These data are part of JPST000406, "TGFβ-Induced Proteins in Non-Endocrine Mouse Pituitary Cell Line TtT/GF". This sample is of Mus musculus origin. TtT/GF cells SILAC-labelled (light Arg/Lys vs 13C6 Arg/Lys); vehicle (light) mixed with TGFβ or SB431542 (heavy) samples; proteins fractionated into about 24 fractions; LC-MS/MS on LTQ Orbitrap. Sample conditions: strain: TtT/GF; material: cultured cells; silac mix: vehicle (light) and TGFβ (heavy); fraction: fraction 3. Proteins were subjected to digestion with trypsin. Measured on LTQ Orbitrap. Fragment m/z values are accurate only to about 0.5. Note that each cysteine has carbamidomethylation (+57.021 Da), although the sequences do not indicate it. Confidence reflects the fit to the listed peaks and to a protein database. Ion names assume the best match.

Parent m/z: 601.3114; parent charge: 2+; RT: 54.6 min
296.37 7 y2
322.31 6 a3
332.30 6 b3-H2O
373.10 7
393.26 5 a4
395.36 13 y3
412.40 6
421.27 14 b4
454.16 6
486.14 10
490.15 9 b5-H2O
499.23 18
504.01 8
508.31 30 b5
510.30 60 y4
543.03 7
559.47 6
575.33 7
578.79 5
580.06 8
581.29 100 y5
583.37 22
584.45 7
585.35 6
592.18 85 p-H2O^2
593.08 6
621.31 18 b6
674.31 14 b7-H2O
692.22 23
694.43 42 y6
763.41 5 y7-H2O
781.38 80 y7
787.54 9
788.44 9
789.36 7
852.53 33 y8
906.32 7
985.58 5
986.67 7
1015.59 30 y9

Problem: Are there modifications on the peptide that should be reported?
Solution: Yes, it bears a heavy SILAC label on R11.

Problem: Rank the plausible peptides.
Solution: VSYASLADVDR[Label:13C(6)] (0.99)

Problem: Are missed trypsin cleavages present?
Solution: It has none.

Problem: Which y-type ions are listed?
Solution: y2, y3, y4, y5, y6, y7, y8 and y9.

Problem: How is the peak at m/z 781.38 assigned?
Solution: Ion y7 is the peak at m/z 781.38: the last 7 residues (SLADVDR), charge 1+.